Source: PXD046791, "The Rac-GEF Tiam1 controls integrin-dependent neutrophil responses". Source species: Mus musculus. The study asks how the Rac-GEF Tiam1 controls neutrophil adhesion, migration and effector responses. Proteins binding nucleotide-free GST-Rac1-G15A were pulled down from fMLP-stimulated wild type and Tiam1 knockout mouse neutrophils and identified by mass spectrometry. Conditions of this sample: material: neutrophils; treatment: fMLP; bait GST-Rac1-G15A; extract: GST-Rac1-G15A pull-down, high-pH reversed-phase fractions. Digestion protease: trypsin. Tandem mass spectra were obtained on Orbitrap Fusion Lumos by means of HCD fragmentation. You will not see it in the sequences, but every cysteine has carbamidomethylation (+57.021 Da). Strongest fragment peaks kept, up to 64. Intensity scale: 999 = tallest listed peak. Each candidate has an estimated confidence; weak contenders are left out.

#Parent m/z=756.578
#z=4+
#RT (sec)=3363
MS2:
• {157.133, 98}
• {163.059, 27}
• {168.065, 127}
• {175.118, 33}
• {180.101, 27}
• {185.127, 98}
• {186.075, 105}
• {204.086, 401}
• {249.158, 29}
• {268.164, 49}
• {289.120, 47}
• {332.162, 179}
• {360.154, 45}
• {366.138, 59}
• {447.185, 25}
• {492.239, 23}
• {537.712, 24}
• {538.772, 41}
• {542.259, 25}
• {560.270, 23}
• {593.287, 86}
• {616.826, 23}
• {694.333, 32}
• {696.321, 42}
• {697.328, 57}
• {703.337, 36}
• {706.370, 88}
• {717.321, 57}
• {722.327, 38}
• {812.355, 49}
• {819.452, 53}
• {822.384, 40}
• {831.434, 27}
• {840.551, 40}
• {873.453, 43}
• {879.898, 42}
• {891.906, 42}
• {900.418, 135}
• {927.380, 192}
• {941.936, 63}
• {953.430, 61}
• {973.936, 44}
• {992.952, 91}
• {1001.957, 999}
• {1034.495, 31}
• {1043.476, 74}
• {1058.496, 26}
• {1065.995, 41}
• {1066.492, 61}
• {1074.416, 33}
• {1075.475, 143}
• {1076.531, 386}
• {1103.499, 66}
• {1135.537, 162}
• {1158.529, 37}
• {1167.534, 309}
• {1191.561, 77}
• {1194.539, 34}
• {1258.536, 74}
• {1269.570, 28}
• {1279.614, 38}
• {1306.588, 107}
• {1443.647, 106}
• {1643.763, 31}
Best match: ALM[Oxidation]PFDSLHDDPCLLTNR with an N-glycan of about 892 Da, composition not settled
Estimated probability: 0.90
Measured neutral mass: 3022.283 Da
Fragment assignments:
- a2, 157.133
- ox HexNAc-2H2O, 168.065
- y1, 175.118
- b2, 185.127
- ox HexNAc-H2O, 186.075
- ox HexNAc, 204.086
- b3-CH4SO, 268.164
- b3, 332.162
- internal-PFD, 360.154
- ox HexHexNAc, 366.138
- internal-PFDS, 447.185
- internal-PFDSL, 560.270
- internal-PFDSLH, 697.328
- y7, 873.453
- y15-NH3(2+), 891.906
- y15(2+), 900.418
- y16-CH4SO(2+), 941.936
- y16(2+), 973.936
- Y0(2+), 1065.995
- Y0(2+)+i, 1066.492
- Y1(2+), 1167.534
- b11-CH4SO, 1194.539
- b11, 1258.536